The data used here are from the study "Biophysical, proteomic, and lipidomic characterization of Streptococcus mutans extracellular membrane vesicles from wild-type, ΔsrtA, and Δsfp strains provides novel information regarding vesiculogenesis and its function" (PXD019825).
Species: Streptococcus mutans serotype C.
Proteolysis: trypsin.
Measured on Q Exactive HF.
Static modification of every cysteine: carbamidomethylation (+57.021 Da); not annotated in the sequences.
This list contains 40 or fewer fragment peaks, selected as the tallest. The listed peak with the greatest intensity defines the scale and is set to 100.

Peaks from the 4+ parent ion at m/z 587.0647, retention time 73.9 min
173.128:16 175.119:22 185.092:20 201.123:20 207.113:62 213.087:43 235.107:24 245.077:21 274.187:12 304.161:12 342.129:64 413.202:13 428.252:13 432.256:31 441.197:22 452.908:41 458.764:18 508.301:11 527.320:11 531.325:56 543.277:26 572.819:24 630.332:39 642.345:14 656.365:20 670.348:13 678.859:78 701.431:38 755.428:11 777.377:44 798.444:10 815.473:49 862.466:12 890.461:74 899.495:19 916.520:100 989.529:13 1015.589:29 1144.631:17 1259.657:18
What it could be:
* SFIDKGELVPDEVTNGIVKER (99%)
Molecular formula: C103H169N27O35
Theoretical neutral mass: 2344.2274 Da
Mass error: +1.0 ppm
Explained intensity: 91%
Backbone bonds with an ion: 14 of 20
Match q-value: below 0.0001
Taxon: Streptococcus mutans
Precursor neutral mass: 2344.230 Da
What each peak is:
173.128 16 internal VT-CO
175.119 22 y1
185.092 20 internal PD-CO
201.123 20 internal VT
207.113 62 a2
213.087 43 internal PD
235.107 24 b2
245.077 21 internal DE
274.187 12 unassigned
304.161 12 y2
342.129 64 internal PDE
413.202 13 unassigned
428.252 13 internal KGEL
432.256 31 y3
441.197 22 internal VPDE
452.908 41 y12(3+)
458.764 18 y8(2+)
508.301 11 y9(2+)
527.320 11 unassigned
531.325 56 y4
543.277 26 unassigned
572.819 24 y10(2+)
630.332 39 y11(2+)
642.345 14 unassigned
656.365 20 unassigned
670.348 13 y12-NH3(2+)
678.859 78 y12(2+)
701.431 38 y6
755.428 11 unassigned
777.377 44 b7
798.444 10 y7-NH3
815.473 49 y7
862.466 12 a8
890.461 74 b8
899.495 19 y8-NH3
916.520 100 y8
989.529 13 b9
1015.589 29 y9
1144.631 17 y10
1259.657 18 y11